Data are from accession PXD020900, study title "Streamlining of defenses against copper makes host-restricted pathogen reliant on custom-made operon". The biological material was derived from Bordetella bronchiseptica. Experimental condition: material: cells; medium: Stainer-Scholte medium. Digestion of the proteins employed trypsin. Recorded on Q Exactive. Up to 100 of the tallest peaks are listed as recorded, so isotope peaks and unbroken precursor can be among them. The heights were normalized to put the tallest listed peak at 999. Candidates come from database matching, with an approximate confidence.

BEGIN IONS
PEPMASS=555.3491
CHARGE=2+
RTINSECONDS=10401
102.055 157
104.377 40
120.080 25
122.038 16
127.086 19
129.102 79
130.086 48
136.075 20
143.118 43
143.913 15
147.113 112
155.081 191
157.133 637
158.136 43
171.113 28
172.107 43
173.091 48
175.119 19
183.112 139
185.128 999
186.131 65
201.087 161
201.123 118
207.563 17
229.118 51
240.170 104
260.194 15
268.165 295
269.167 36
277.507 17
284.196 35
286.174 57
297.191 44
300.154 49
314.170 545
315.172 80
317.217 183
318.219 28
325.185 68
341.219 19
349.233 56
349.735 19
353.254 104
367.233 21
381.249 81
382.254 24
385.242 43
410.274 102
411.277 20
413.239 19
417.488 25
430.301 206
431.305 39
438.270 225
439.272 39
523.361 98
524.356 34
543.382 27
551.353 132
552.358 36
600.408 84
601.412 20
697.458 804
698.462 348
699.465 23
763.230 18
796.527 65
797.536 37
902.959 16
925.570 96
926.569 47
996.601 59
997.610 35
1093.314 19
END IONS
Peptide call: LAEVPGIIGIK 0.99
PTMs: none
Elemental formula: C52H92N12O14
Error: -1.8 ppm
Cleavages seen: 10 of 10
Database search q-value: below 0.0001
Taxon: Bordetella bronchiseptica
Order not fixed by the main ion series: none
Ions assigned:
102.055: immonium E
127.086: internal PG-28
129.102: y1-18
130.086: y1-17
143.118: internal GI-28
147.113: y1
155.081: internal PG
157.133: a2
158.136: a2 isotope
171.113: internal GI
173.091: internal AE-28
185.128: b2
186.131: b2 isotope
201.087: internal AE
201.123: internal EV-28
229.118: internal EV
260.194: y2
268.165: internal PGI
269.167: internal PGI isotope
284.196: internal GII
286.174: a3
300.154: internal AEV
314.170: b3
315.172: b3 isotope
317.217: y3
318.219: y3 isotope
341.219: internal GIIG
349.233: y7^2+
349.735: y7^2+ isotope
367.233: internal VPGI
381.249: internal PGII
382.254: internal PGII isotope
385.242: a4
413.239: b4
430.301: y4
431.305: y4 isotope
438.270: internal PGIIG
439.272: internal PGIIG isotope
543.382: y5
551.353: internal PGIIGI
552.358: internal PGIIGI isotope
600.408: y6
601.412: y6 isotope
697.458: y7
698.462: y7 isotope
699.465: y7 2nd isotope
796.527: y8
797.536: y8 isotope
925.570: y9
926.569: y9 isotope
996.601: y10
997.610: y10 isotope